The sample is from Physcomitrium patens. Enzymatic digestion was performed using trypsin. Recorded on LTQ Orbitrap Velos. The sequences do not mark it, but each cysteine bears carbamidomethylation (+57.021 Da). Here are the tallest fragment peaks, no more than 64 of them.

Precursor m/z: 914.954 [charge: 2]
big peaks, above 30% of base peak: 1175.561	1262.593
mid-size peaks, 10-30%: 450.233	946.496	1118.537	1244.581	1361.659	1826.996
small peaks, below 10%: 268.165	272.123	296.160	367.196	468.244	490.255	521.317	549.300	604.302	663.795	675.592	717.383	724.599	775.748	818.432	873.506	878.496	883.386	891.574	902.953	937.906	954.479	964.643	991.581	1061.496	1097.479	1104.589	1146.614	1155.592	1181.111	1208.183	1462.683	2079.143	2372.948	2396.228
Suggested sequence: [-17.0265]-QAIATVSGGDQTINSVER
Confidence: 99%
Modified residues: cyclisation to pyroglutamate on the N-terminus
Elemental formula: C75H125N23O30
Monoisotopic mass: 1827.8963 Da
Protein: Clp R domain-containing protein (LOC112295998, A0A2K1IX81)
Organism: Physcomitrium patens
Peaks accounted for:
268.165 → a_3
296.160 → b_3
367.196 → b_4
450.233 → b_5-H2O
468.244 → b_5
490.255 → y_4
549.300 → b_6-H2O
604.302 → y_5
717.383 → y_6
818.432 → y_7
946.496 → y_8
1118.537 → y_10
1175.561 → y_11
1244.581 → y_12-H2O
1262.593 → y_12
1361.659 → y_13